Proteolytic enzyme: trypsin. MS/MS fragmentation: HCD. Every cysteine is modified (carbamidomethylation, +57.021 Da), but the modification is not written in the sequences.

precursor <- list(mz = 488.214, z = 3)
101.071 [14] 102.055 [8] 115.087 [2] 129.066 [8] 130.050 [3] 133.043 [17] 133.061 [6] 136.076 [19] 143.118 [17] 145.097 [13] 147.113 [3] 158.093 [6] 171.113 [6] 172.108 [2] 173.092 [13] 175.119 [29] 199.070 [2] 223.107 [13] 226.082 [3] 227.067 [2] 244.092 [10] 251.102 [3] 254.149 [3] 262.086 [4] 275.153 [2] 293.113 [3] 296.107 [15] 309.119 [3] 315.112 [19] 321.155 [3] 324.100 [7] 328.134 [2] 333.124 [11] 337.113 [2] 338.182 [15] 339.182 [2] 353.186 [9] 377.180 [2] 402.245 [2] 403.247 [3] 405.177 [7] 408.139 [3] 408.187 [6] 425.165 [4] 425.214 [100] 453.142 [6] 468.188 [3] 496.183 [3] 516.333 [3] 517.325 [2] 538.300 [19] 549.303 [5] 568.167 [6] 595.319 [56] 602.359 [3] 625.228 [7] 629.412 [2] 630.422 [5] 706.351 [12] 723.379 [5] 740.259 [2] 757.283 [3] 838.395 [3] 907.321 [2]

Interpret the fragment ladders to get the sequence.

Neutral precursor mass: 1461.620 Da, from m/z 488.214 at charge 3+.

We read the y series from the C-terminus, starting from water plus a proton (19.018):
y1 175.119: +156.101 = R
y2 338.182: +163.063 = Y
y3 425.214: +87.032 = S
y4 538.300: +113.086 = L/I
y5 595.319: +57.019 = G
y6 723.379: +128.060 = Q
What remains between the final y ion and the whole peptide (MH+)? 739.25 = a gap that this step does not resolve

Reading from the N-terminal end, the b series starts at a proton (1.007):
b2 173.092: +172.085 = a gap that could be A + T
b3 333.124: +160.032 = C(+57.02)
b4 496.183: +163.059 = Y
b5 625.228: +129.045 = E
b6 740.259: +115.031 = D

Partial sequence: <gap 172.085>CYEDQGLSYR. L is written for L/I.

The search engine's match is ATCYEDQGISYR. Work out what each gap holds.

The gap of 172.085 is AT, calculated 172.085.
The peptide's calculated mass is 1461.619 Da.

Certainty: secure, 99%
Assignments: 425.214 is y3, 595.319 is y5, 175.119 is y1, 538.300 is y4, 315.112 is b3-H2O, 136.076 is Imm-Y, 143.118 is GI-CO internal, 133.043 is Imm-C(cam), 338.182 is y2, 296.107 is CY-CO internal, 101.071 is Imm-Q, 173.092 is b2, 223.107 is SY-CO internal, 145.097 is a2, 706.351 is y6-NH3, 333.124 is b3, 244.092 is DQ internal, 353.186 is y6-H2O^2, 102.055 is Imm-E, 324.100 is CY internal, 625.228 is b5, 158.093 is y1-NH3, 408.187 is y3-NH3, 171.113 is GI internal, 453.142 is CYE internal, 568.167 is CYED internal, 723.379 is y6, 262.086 is TC internal, 251.102 is SY internal, 496.183 is b4, 321.155 is y2-NH3, 468.188 is a4, 293.113 is YE internal, 408.139 is YED internal, 907.321 is b8-H2O, 740.259 is b6